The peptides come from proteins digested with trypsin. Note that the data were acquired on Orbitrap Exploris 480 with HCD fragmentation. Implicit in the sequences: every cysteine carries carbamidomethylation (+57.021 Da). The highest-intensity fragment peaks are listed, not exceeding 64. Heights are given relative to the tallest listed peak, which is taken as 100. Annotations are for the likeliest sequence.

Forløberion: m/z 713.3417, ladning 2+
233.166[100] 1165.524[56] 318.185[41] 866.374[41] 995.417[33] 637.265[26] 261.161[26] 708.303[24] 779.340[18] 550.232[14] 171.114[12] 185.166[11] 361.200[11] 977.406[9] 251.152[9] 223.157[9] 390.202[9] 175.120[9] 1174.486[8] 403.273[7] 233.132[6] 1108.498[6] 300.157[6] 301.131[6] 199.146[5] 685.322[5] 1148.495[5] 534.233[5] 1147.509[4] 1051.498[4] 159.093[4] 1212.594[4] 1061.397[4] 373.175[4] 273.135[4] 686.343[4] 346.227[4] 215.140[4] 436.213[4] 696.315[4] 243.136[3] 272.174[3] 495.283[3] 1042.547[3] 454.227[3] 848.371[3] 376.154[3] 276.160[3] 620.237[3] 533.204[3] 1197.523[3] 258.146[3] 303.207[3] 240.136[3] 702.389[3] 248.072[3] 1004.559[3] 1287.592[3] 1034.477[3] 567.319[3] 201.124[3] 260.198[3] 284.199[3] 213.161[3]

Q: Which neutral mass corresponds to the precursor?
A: From (m/z − 1.00728) × 2 we get 1424.669 Da.

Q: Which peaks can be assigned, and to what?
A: [(171.114, "int IG"), (215.140, "int LE-CO"), (233.166, "a2+"), (243.136, "int LE"), (248.072, "int SC"), (258.146, "y2-H2O+"), (261.161, "b2+"), (276.160, "y2+"), (284.199, "int IGL"), (300.157, "int GLE"), (318.185, "b3+"), (373.175, "y3-NH3+"), (390.202, "y3+"), (533.204, "y4-NH3+"), (550.232, "y4+"), (620.237, "y5-NH3+"), (637.265, "y5+"), (708.303, "y6+"), (779.340, "y7+"), (848.371, "y8-H2O+"), (866.374, "y8+"), (977.406, "y9-H2O+"), (995.417, "y9+"), (1108.498, "y10+"), (1147.509, "y11-H2O+"), (1148.495, "y11-NH3+"), (1165.524, "y11+")]

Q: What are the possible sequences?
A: FIGLESAASCNEK (prob. 99%)